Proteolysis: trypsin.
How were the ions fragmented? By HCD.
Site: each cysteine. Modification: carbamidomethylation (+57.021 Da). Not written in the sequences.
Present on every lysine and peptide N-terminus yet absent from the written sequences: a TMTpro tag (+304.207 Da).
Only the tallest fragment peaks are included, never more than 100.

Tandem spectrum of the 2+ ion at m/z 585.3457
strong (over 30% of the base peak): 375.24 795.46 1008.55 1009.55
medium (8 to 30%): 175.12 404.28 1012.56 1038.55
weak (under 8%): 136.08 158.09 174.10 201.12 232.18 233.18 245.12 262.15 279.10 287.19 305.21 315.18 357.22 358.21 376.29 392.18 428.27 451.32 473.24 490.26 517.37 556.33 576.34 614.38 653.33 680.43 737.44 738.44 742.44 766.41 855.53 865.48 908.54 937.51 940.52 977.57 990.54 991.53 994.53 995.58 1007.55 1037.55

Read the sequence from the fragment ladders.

Precursor m/z = 585.3457, charge = 2+, neutral mass = 1168.677 Da.

Start at 19.018 (water plus a proton) and follow the y series from the C-terminus:
y1 175.12: +156.10 = R
y2 262.15: +87.03 = S
y3 375.24: +113.09 = L/I
y4 490.26: +115.02 = D
y5 653.33: +163.07 = Y
y6 766.41: +113.08 = L/I
Spacing between the final y ion and MH+: 403.27 = V with the terminal +304.21

From a start of one proton (1.007), the b ions read from the N-terminal end:
b1 404.28: +403.27 = V with the terminal +304.21
b2 517.37: +113.09 = L/I
b3 680.43: +163.06 = Y
b4 795.46: +115.03 = D
b5 908.54: +113.08 = L/I
b6 995.58: +87.04 = S
Last b ion to whole peptide (MH+, less water): 156.09 = R

matched_peptide = VLYDLSR; calculated_mass = 1168.678 Da. Note that the steps do not separate L from I.

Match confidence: confident, 99%
Peaks accounted for: b4+ 795.46; y3+ 375.24; y1+ 175.12; b1+ 404.28; y6+ 766.41; b2+ 517.37; b5+ 908.54; y2-NH3+ 245.12; precursor-H2O++ 576.34; y1-NH3+ 158.09; b3+ 680.43; b6+ 995.58; a1+ 376.29; whole tag 305.21; imm. Y 136.08; y2+ 262.15; int. LYD 392.18; y5+ 653.33; y3-NH3+ 358.21; y4+ 490.26; y3-H2O+ 357.22; int. LS 201.12; int. YD 279.10; y4-NH3+ 473.24; b6-H2O+ 977.57